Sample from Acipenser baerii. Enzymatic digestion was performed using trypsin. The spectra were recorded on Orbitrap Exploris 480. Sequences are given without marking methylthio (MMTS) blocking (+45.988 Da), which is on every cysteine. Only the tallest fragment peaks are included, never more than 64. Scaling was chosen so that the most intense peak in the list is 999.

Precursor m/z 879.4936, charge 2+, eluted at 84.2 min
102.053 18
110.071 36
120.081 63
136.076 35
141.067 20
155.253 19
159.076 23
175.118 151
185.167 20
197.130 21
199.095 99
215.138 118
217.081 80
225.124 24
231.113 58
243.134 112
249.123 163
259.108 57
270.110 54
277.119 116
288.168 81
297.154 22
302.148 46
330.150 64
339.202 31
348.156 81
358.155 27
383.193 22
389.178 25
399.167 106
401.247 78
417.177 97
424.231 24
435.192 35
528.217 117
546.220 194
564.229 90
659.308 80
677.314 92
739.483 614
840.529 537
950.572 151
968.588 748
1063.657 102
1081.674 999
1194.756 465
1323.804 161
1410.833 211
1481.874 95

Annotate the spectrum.
y1 +R	175.118
y6	739.483
y7 +T	840.529
y8 +Q	968.588
y9 +L	1081.674
y10 +I	1194.756
y11 +E	1323.804
y12 +S	1410.833
y13 +A	1481.874
b2 +EF	277.119
b3 +A	348.156
b4 +S	435.192
b5 +E	564.229
b6 +I	677.314
y8-H2O	950.572
y9-H2O	1063.657
b2-H2O	259.108
b3-H2O	330.150
b4-H2O	417.177
b5-H2O	546.220
b6-H2O	659.308
a1	102.053
a2	249.123
int AS-H2O	141.067
int AS	159.076
int EI-CO	215.138
int SE	217.081
int EI-H2O	225.124
int EI	243.134
int PIQ	339.202
imm(F)	120.081

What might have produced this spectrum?
EFASEILQTPIQLIR, 99%

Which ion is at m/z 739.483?
The ion at m/z 739.483 is y6, corresponding to the last 6 residues (PIQLIR), charge 1+.

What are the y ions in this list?
y1, y6, y7, y8, y9, y10, y11, y12 and y13.

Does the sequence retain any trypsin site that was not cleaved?
Zero.

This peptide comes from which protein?
Vitellogenin (EOD39_12989, A0A662YPP2, Acipenser ruthenus), residues 284 to 298.